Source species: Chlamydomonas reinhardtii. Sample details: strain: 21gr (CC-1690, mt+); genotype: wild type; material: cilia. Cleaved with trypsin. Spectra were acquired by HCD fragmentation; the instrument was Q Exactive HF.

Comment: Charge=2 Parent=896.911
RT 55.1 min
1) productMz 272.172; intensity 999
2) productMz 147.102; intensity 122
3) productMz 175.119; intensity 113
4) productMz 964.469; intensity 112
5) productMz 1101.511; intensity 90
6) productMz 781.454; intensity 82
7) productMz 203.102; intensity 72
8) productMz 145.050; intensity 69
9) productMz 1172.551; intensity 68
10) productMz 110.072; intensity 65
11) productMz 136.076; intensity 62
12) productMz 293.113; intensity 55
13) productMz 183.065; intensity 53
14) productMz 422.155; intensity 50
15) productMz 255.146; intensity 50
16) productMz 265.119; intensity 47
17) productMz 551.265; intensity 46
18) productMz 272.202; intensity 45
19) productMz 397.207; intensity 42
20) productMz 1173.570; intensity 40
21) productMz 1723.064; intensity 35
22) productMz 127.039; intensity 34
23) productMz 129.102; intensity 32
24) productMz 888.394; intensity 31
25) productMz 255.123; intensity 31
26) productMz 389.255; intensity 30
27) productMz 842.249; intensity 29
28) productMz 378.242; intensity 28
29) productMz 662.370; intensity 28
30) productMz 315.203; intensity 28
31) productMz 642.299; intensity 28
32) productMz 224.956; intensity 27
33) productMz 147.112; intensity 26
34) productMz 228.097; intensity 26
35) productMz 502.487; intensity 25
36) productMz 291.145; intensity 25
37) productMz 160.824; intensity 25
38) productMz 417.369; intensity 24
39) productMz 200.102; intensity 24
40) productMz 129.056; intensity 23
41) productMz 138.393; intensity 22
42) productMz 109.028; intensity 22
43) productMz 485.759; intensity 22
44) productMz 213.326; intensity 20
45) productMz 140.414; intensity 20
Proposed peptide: YEEAQAHGNMC[+57.0215]ITLR (99%)
Mods: carbamidomethylation on C11; Matched intensity: 28%; Bonds covered: 8 of 14; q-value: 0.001; Protein match: AAA+ ATPase domain-containing protein (CHLRE_17g747247v5, A0A2K3CS49); Organism: Chlamydomonas reinhardtii; Precursor neutral mass: 1791.807 Da; Order not shown by the fragments: Y1-E2, A4-Q5, G8-M10, C11-I12, T13-L14
Identified fragments:
110.072 imm. H
136.076 imm. Y
175.119 y1
265.119 a2
293.113 b2
389.255 y3
422.155 b3
551.265 y9 2+
642.299 y11-NH3 2+
662.370 y5
888.394 p-NH3 2+
964.469 y8
1101.511 y9
1172.551 y10